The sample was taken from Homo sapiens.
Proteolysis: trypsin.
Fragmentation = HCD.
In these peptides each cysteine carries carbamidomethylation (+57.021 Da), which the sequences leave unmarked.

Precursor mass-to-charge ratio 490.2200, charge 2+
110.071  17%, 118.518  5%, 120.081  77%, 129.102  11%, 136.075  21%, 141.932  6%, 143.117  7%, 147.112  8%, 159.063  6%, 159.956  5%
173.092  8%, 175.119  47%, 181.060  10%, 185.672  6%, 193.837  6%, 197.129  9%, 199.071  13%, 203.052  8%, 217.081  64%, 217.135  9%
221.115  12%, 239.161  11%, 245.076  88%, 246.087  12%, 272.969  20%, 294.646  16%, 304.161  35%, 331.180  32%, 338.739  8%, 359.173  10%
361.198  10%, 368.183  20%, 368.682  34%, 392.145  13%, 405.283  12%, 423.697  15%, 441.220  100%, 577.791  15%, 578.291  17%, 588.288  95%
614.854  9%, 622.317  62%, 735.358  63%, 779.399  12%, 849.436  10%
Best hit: DEFFHER
Probability: 0.90
Mods: none
Formula: C44H58N12O14
Mass error: +6.0 ppm
Cleavages seen: 5 of 6
From protein: GRIP and coiled-coil domain-containing protein 2 (GCC2, Q8IWJ2)
Location: 374-380
Species: Homo sapiens
Matched peaks:
441.22  y3
588.29  y4
245.08  b2
120.08  immonium F
217.08  a2
735.36  y5
175.12  y1
304.16  y2
368.18  y5^2
110.07  immonium H
294.65  y4^2
423.70  y6-H2O^2
392.15  b3
359.17  y5-H2O^2